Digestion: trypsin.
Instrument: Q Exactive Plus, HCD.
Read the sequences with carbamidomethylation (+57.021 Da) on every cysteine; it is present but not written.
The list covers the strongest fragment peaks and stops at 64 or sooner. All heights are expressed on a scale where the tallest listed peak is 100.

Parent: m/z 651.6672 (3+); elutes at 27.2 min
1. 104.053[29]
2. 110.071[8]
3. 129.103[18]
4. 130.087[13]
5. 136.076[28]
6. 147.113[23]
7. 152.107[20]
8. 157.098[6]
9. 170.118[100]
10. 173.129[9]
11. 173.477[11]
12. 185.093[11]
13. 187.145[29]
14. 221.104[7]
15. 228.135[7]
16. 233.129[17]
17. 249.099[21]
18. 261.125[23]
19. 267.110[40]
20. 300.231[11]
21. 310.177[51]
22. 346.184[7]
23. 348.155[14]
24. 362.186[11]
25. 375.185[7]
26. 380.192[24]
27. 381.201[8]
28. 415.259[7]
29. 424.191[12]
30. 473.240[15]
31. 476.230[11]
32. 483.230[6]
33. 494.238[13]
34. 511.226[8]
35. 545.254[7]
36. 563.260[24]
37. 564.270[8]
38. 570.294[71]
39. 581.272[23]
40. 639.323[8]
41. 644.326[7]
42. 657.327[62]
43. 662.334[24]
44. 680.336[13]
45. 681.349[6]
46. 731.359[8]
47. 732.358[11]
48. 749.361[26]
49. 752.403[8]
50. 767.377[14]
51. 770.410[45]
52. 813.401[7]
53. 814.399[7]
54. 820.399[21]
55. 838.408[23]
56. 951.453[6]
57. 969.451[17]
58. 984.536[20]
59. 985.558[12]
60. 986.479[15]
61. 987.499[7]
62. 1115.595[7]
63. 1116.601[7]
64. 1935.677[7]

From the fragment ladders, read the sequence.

In neutral form, the 3+ precursor at m/z 651.6672 has a mass of 1951.980 Da.

y ladder from the C-terminus, baseline water + proton = 19.018:
y1 147.113: +128.095 = K
y2 310.177: +163.064 = Y
y3 473.240: +163.063 = Y
y4 570.294: +97.054 = P
y5 657.327: +87.033 = S
y6 770.410: +113.083 = L/I
y? 984.536: +214.126 = a gap (could be L/I + T, in either order)
y? 1115.595: +131.059 = M
Step from the last y ion to MH+: 837.39 = a stretch that the mass alone does not identify

Beginning at a proton (1.007), read the b ions from the N-terminus:
b2 267.110: +266.103 = a gap (could be E + H, in either order)
b3 380.192: +113.082 = L/I
b4 494.238: +114.046 = N
b5 581.272: +87.034 = S
b6 680.336: +99.064 = V
b7 767.377: +87.041 = S
b8 838.408: +71.031 = A
b9 969.451: +131.043 = M

That gives <gap 266.103>LNSVSAM<gap 214.126>LSPYYK; these steps do not settle the rest. L is written for L/I.

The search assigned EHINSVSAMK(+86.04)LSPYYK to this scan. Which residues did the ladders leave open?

Gap 266.103 -> EH (266.102)
Gap 214.126 -> K(+86.04) (214.132)
Calculated mass 1951.971 Da; observed 1951.980 Da.

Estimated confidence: fairly high
Peak annotations: 570.294 y4 | 657.327 y5 | 310.177 y2 | 770.410 y6 | 267.110 b2 | 104.053 imm(M) | 136.076 imm(Y) | 749.361 b7-H2O | 662.334 b6-H2O | 380.192 b3 | 563.260 b5-H2O | 147.113 y1 | 838.408 b8 | 261.125 internal PY | 581.272 b5 | 820.399 b8-H2O | 249.099 b2-H2O | 984.536 y7 | 129.103 y1-H2O | 233.129 internal PY-CO | 969.451 b9 | 473.240 y3 | 767.377 b7 | 348.155 internal SPY | 680.336 b6 | 130.087 y1-NH3 | 494.238 b4 | 424.191 internal PYY | 476.230 b4-H2O | 185.093 internal SP | 732.358 b13-NH3^2+ | 362.186 b3-H2O | 110.071 imm(H) | 752.403 y6-H2O | 639.323 y5-H2O | 415.259 internal K(+86.04)LS | 346.184 internal MK(+86.04) | 375.185 b7-H2O^2+ | 813.401 b14-H2O^2+ | 228.135 internal IN | 1116.601 y8 M+1 | 1115.595 y8 | 157.098 internal SP-CO